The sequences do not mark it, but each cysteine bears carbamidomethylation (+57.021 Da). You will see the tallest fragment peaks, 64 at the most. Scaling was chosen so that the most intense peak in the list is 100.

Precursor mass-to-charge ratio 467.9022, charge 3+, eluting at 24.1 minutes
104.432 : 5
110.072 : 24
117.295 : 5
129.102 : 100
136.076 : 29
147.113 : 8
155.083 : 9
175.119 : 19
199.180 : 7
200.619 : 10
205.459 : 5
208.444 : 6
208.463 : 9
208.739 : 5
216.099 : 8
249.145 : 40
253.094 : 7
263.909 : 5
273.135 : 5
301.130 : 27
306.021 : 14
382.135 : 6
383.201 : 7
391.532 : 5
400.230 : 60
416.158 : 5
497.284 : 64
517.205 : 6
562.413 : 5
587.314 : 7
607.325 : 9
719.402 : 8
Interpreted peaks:
175.119: y1
400.230: y4
200.619: y4++
497.284: y5
249.145: y5++
301.130: b2
416.158: b3
517.205: b4
383.201: y4-NH3
273.135: a2
253.094: int. HD
110.072: imm H
136.076: imm Y
Assignment: YHDTPYKPPAGR - high, 99%
PTMs: none; Formula: C64H92N18O18; Precursor error: +0.8 ppm; Bond coverage: 6 of 11; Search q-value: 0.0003; Species: Homo sapiens; Observed mass: 1400.685 Da; Order not shown by the fragments: Y1-H2, P5-K7, P9-G11

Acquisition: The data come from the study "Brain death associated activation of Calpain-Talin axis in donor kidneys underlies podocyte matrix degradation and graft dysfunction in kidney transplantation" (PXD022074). Sampled organism(s): Homo sapiens. Proteolysis: trypsin. The instrument was Q Exactive HF.